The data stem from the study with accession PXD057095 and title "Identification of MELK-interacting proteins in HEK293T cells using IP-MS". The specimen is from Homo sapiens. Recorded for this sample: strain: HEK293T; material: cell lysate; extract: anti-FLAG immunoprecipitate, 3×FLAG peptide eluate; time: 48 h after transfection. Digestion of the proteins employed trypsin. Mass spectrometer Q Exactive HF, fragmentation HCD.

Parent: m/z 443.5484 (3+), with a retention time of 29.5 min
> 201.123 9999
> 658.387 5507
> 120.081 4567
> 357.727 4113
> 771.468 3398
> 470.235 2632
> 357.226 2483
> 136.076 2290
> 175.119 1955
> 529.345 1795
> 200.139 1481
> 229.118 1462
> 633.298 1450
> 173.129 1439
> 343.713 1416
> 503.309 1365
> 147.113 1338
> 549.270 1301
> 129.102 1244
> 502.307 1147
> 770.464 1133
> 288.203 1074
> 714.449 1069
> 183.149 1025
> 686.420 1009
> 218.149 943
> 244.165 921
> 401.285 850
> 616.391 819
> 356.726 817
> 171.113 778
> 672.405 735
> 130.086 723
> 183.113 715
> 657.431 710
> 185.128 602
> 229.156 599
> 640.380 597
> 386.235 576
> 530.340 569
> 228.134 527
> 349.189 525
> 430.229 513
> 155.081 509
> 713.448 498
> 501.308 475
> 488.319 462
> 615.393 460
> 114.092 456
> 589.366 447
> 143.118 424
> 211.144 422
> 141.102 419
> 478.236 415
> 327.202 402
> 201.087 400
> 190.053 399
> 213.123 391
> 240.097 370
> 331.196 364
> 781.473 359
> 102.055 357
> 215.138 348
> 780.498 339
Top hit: RPTDYFAEMAK
Match probability: 99%
Modifications: none | Error: +0.2 ppm | Cleavages seen: 7 of 10 | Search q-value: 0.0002 | Source protein: Probable rRNA-processing protein EBP2 (EBNA1BP2, Q99848) | Taxon: Homo sapiens | Precursor neutral mass: 1327.623 Da
What each peak is:
  102.06 imm(E)
  120.08 imm(F)
  129.10 y1-H2O
  130.09 y1-NH3
  136.08 imm(Y)
  147.11 y1
  200.14 y2-H2O
  201.12 y2-NH3
  218.15 y2
  349.19 y3
  470.24 b4
  478.24 y4
  549.27 y5
  633.30 b5